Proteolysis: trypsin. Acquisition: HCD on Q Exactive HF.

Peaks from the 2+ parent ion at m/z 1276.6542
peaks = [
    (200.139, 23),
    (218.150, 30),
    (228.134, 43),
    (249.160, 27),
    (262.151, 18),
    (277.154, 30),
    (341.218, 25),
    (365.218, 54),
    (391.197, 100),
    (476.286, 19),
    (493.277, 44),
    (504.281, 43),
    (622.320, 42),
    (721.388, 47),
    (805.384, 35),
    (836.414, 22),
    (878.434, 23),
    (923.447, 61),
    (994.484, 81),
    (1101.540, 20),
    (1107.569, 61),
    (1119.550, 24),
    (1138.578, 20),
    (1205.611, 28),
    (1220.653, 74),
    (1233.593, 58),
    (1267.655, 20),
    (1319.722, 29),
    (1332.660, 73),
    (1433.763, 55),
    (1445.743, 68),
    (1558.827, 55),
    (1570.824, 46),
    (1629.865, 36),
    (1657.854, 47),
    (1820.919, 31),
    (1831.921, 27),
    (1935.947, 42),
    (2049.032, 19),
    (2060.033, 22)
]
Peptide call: YLNLLDYSHNVLLASDVEQFAK
How sure: confident, 99%
Chemical formula: C117H178N28O36 | Calculated monoisotopic mass: 2551.2959 Da | Precursor error: -0.8 ppm | Explained intensity: 95% | Bonds covered: 19 of 21 | Neutral mass: 2551.294 Da
Explained peaks:
218.150 → y2
365.218 → y3
493.277 → y4
622.320 → y5
721.388 → y6
836.414 → y7
923.447 → y8
994.484 → y9
1107.569 → y10
1220.653 → y11
1319.722 → y12
1433.763 → y13
1570.824 → y14
1657.854 → y15
1820.919 → y16
1935.947 → y17
2049.032 → y18
1138.578 → y20^2
277.154 → b2
391.197 → b3
504.281 → b4
1119.550 → b9
1233.593 → b10
1332.660 → b11
1445.743 → b12
1558.827 → b13
1629.865 → b14
1831.921 → b16
2060.033 → b18
200.139 → y2-H2O
878.434 → b7-NH3
1101.540 → b9-H2O
249.160 → a2
476.286 → a4
1267.655 → parent-H2O^2
228.134 → int(LN)
341.218 → int(LNL)